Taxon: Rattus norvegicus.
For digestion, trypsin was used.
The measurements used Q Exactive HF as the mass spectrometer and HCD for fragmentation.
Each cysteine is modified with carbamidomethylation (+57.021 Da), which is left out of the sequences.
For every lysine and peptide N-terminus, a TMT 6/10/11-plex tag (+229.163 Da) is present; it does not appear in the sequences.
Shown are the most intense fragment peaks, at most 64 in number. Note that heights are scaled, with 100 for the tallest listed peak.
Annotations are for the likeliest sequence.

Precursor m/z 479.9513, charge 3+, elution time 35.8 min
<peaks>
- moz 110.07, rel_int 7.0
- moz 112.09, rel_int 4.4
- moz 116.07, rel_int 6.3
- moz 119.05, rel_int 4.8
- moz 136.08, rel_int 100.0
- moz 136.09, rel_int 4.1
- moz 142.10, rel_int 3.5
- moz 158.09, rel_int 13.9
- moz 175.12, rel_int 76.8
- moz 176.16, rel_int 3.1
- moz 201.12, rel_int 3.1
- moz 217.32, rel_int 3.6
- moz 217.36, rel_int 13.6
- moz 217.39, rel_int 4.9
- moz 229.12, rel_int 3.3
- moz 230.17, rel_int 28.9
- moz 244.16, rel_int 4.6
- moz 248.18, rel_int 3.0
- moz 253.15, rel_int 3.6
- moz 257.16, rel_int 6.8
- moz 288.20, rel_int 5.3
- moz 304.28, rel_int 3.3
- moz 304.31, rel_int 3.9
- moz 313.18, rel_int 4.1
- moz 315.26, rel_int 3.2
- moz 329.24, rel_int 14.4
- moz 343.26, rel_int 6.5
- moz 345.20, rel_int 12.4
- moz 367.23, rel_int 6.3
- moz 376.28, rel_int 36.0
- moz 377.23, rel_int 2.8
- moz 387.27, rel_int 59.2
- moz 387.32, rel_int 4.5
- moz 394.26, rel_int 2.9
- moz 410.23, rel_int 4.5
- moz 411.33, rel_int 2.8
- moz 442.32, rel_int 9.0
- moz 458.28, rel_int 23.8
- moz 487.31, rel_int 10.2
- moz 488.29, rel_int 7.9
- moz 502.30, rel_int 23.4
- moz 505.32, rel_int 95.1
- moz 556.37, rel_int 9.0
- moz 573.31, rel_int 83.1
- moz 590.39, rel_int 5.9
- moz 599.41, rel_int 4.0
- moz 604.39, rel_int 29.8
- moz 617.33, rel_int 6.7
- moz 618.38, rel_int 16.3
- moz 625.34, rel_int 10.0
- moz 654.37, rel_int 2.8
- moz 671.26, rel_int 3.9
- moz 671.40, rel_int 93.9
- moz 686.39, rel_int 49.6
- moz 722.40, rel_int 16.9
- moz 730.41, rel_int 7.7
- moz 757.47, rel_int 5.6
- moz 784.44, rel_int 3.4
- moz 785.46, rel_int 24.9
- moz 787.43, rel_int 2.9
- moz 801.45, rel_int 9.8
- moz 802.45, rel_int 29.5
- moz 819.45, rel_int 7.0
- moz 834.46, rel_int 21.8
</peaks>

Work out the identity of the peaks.
376.28 = y(1) +K, 505.32 = y(2) +E, 604.39 = y(3) +V, 329.24 = b(1) +V, 442.32 = b(2) +I, 556.37 = b(3) +N, 671.40 = b(4) +D, 834.46 = b(5) +Y, 487.31 = y(2)-H2O, 244.16 = y(2)-H2O(2+), 654.37 = b(4)-NH3, 201.12 = int VE-CO, 229.12 = int VE, 136.08 = imm. Y, 230.17 = tag ion

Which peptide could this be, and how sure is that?
VINDYVEK
How sure: very strong, 99%
Probably mixed in: FQIPPHAELR [z=3] - 175.12 = y(1), 288.20 = y(2), 488.29 = y(4), 618.38 = b(3), 625.34 = y(5), 722.40 = y(6), 819.45 = y(7)